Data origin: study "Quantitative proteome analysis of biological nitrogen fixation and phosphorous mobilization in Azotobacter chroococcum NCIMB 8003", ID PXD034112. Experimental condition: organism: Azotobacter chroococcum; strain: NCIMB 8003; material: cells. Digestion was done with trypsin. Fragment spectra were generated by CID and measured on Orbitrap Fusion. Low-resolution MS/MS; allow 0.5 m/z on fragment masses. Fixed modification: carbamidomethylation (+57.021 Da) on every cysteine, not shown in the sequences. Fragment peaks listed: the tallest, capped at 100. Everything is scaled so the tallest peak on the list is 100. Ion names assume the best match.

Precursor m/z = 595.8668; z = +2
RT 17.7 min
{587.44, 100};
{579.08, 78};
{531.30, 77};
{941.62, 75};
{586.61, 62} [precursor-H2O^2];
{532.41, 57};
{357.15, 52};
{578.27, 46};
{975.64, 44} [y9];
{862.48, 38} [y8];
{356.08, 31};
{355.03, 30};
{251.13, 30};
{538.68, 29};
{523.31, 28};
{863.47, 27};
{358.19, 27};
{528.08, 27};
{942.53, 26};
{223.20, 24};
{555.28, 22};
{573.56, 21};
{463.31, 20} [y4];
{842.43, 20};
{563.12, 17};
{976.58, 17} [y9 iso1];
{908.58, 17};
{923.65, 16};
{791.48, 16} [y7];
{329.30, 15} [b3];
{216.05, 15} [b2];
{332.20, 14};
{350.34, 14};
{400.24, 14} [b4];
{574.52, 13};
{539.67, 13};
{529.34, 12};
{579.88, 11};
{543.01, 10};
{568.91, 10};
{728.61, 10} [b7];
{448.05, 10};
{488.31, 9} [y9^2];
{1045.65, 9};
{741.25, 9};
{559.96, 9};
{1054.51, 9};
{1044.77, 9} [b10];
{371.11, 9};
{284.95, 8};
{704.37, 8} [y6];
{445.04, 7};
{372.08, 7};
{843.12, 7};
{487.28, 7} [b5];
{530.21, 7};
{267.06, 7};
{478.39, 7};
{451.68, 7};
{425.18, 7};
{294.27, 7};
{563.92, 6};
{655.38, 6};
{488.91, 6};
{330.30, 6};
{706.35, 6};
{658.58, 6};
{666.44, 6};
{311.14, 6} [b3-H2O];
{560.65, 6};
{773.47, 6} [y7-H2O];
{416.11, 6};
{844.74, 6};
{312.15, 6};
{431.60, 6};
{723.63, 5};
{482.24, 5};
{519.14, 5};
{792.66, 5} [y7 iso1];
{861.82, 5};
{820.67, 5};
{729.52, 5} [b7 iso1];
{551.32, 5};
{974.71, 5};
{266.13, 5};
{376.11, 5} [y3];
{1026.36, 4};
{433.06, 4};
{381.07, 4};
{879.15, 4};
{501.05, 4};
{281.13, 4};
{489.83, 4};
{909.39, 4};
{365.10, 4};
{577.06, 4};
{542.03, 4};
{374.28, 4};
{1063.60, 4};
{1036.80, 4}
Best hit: SKIASIKSTQK
Certainty: 0.99
Other contenders: none found
Precursor mass error: +13.4 ppm
Share of listed intensity explained: 20%
Backbone bonds with an ion: 7 of 10
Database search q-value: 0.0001